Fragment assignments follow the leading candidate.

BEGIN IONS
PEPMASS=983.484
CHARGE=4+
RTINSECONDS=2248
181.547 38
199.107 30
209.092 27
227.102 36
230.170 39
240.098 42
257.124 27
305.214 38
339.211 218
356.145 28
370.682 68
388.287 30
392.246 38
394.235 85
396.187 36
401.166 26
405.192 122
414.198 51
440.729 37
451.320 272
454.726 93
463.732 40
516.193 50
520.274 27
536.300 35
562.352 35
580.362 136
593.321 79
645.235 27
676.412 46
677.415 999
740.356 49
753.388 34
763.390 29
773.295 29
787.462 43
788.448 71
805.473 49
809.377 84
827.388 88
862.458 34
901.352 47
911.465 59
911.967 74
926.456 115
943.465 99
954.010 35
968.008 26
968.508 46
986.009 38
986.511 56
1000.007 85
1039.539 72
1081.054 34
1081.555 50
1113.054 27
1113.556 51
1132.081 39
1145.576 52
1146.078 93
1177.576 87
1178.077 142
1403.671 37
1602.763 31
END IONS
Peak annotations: y1 at 451.320, y2 at 580.362, y3 at 677.415, y3²⁺ at 339.211, y4 at 805.473, b1 at 392.246, b3 at 536.300, b4 at 593.321, b5 at 740.356, b6 at 827.388, b7 at 926.456, b8 at 1039.539, b16²⁺ at 943.465, b17²⁺ at 1000.007, b19²⁺ at 1113.054, b20²⁺ at 1177.576, y2-H2O at 562.352, y4-H2O at 787.462, y4-NH3 at 788.448, y4-H2O²⁺ at 394.235, b6-CH4SO at 763.390, b6-H2O at 809.377, b7-CH4SO at 862.458, internal PE-CO at 199.107, internal PE-H2O at 209.092, internal PE at 227.102, internal QQ at 257.124, internal PEE at 356.145, internal EPSS at 401.166, internal PSSED at 516.193, internal PSSEDE at 645.235, intact tag at 305.214, b19²⁺ iso1 at 1113.556, b20²⁺ iso1 at 1178.077
Putative peptide: [+304.2071]-SGSGM[+15.9949]SVISSSSVDQRLPEEPSSEDEQQPEK[+304.2071] (confidence 99%)
Elemental formula: C149[13C]14H266N40[15N]4O65S
Calculated mass: 3929.8933 Da
Explained intensity: 70%
Species: Mus musculus
Residues whose order the peaks leave open: G2-S3, S9-R16, P18-E19, P21-Q27

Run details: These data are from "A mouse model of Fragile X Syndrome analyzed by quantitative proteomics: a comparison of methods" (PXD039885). Taxon: Mus musculus. Sample details: material: cerebellum; tmt mix: wild type and Fmr1 knockout. Protein digestion was performed with trypsin. Mass spectrometer: Orbitrap Eclipse. Fragmentation method: HCD.